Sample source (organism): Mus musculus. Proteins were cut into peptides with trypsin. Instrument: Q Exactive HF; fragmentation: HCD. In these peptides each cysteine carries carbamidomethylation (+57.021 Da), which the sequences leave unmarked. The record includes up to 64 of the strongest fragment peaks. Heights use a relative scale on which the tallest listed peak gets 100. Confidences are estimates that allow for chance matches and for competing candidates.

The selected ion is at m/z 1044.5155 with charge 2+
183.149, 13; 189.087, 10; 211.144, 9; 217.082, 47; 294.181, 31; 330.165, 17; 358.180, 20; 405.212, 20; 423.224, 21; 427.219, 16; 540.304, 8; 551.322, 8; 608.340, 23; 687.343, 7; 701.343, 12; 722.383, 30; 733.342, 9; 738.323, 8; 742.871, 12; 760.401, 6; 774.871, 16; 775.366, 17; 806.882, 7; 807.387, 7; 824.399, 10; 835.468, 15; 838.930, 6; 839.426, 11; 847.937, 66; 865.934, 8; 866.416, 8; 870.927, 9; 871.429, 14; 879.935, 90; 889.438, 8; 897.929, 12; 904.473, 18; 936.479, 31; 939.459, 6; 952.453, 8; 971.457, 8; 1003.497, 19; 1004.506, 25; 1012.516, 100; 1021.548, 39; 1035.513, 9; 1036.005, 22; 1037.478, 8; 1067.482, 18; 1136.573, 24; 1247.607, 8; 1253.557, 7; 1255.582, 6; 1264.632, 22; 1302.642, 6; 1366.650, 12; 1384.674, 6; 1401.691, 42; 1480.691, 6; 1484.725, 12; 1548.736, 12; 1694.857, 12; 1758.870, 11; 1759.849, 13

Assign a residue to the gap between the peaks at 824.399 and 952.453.
The match is glutamine (Q): gap 128.054, residue mass 128.059.

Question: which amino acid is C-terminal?
Lysine [K].

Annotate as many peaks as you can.
* 294.181 = y(2) +FK
* 423.224 = y(3) +E
* 551.322 = y(4) +K
* 608.340 = y(5) +G
* 722.383 = y(6) +N
* 835.468 = y(7) +L
* 1021.548 = y(8) +W
* 1136.573 = y(9) +D
* 1264.632 = y(10) +Q
* 1401.691 = y(11) +H
* 701.343 = y(11)^2
* 1548.736 = y(12) +M(+15.99)
* 774.871 = y(12)^2
* 1758.870 = y(14) +PI
* 879.935 = y(14)^2
* 936.479 = y(15)^2 +L
* 217.082 = b(2) +SE
* 330.165 = b(3) +L
* 427.219 = b(4) +P
* 540.304 = b(5) +I
* 687.343 = b(6) +M(+15.99)
* 824.399 = b(7) +H
* 952.453 = b(8) +Q
* 1067.482 = b(9) +D
* 1253.557 = b(10) +W
* 1366.650 = b(11) +L
* 1480.691 = b(12) +N
* 897.929 = b(15)^2 +GKE
* 971.457 = b(16)^2 +F
* 405.212 = y(3)-H2O
* 1247.607 = y(10)-NH3
* 1384.674 = y(11)-NH3
* 1484.725 = y(12)-CH4SO
* 742.871 = y(12)-CH4SO^2
* 1694.857 = y(14)-CH4SO
* 847.937 = y(14)-CH4SO^2
* 870.927 = y(14)-H2O^2
* 871.429 = y(14)-NH3^2
* 904.473 = y(15)-CH4SO^2
* 760.401 = b(7)-CH4SO
* 1302.642 = b(11)-CH4SO
* 189.087 = a(2)
* 1012.516 = p-CH4SO^2
* 1035.513 = p-H2O^2
* 1036.005 = p-NH3^2
* 183.149 = internal LP-CO
* 211.144 = internal LP
* 358.180 = internal PIM(+15.99)
* 738.323 = internal PIM(+15.99)HQD
* 775.366 = y(12)^2 isotope

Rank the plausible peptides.
SELPIM(+15.99)HQDWLNGKEFK
How sure: 0.99
Runners-up: none

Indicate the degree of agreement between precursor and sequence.
The deviation from the calculated m/z of 1044.5146 is +0.9 ppm.